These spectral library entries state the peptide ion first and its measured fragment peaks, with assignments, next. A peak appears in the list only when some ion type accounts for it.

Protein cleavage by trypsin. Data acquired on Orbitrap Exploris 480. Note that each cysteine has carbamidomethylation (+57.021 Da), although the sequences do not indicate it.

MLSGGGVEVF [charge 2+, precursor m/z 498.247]
productMz:120.081 rel:87 ion:imm F
productMz:166.086 rel:100 ion:y1
productMz:201.124 rel:6 ion:internal LS
productMz:217.137 rel:23 ion:a2
productMz:229.119 rel:7 ion:internal VE
productMz:245.132 rel:8 ion:b2
productMz:259.104 rel:10 ion:internal SGGG
productMz:265.155 rel:16 ion:y2
productMz:271.141 rel:5 ion:internal GGGV
productMz:475.234 rel:6 ion:a6
productMz:485.218 rel:9 ion:b6-H2O
productMz:503.228 rel:17 ion:b6
productMz:574.302 rel:18 ion:a7
productMz:584.286 rel:12 ion:b7-H2O
productMz:602.297 rel:17 ion:b7
productMz:703.343 rel:6 ion:a8
productMz:713.328 rel:15 ion:b8-H2O
productMz:731.337 rel:17 ion:b8
Assignment confidence: 99%

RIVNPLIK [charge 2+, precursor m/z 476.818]
productMz:129.102 rel:17 ion:y1-H2O
productMz:130.086 rel:12 ion:y1-NH3
productMz:147.113 rel:21 ion:y1
productMz:183.149 rel:3 ion:internal PL-CO
productMz:211.144 rel:2 ion:internal PL
productMz:242.186 rel:2 ion:y2-H2O
productMz:260.197 rel:10 ion:y2
productMz:369.260 rel:2 ion:b3
productMz:466.277 rel:3 ion:b4-NH3
productMz:470.334 rel:2 ion:y4
productMz:483.303 rel:100 ion:b4
productMz:552.362 rel:2 ion:a5
productMz:580.357 rel:15 ion:b5
productMz:665.445 rel:28 ion:a6
productMz:676.414 rel:3 ion:b6-NH3
productMz:693.440 rel:57 ion:b6
productMz:778.529 rel:24 ion:a7
productMz:806.524 rel:20 ion:b7
productMz:952.629 rel:57 ion:prec
Assignment confidence: 99%